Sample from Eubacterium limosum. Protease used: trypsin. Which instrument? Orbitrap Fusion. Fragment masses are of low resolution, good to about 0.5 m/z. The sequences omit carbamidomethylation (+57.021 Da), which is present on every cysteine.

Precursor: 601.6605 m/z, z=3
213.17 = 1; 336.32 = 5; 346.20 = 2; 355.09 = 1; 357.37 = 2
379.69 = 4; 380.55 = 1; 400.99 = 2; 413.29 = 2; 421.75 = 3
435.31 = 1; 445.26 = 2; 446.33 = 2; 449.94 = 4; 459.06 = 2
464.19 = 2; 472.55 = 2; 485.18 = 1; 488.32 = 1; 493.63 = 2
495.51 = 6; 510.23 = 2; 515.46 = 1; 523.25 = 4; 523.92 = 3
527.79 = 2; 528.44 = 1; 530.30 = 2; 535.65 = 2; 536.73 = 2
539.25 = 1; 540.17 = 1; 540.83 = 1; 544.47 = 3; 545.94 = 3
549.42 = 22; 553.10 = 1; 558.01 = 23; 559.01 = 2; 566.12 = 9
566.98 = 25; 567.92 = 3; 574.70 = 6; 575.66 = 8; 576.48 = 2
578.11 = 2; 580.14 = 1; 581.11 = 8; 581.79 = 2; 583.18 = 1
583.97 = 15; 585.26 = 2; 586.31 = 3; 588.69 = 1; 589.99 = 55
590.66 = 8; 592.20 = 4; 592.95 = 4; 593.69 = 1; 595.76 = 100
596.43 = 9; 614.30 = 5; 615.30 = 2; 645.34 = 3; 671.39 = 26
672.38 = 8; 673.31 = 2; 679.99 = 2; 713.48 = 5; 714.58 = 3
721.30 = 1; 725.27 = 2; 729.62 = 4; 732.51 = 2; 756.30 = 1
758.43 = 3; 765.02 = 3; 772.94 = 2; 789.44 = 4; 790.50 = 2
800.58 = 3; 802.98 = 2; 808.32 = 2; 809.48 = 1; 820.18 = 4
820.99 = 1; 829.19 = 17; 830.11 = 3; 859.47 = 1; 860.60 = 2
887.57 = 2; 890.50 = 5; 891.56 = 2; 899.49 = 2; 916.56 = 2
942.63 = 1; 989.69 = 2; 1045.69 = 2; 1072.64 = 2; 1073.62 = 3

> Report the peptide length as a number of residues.
17 residues long.

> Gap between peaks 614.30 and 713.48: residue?
A gap of 99.18 fits valine (V), residue mass 99.07.

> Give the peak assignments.
346.20: y(3); 445.26: y(4); 545.94: y(11) 2+; 558.01: b(11)-H2O 2+; 566.98: b(11) 2+; 596.43: b(5)-H2O; 614.30: b(5); 671.39: y(6); 672.38: y(6) iso1; 679.99: b(13) 2+; 713.48: b(6); 714.58: b(6) iso1; 729.62: b(14) 2+; 758.43: y(7); 765.02: b(15) 2+; 800.58: b(7); 829.19: b(16) 2+ or y(16)-H2O 2+

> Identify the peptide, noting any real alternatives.
KIICVVSSGTSPEVAQK
Conf.: firm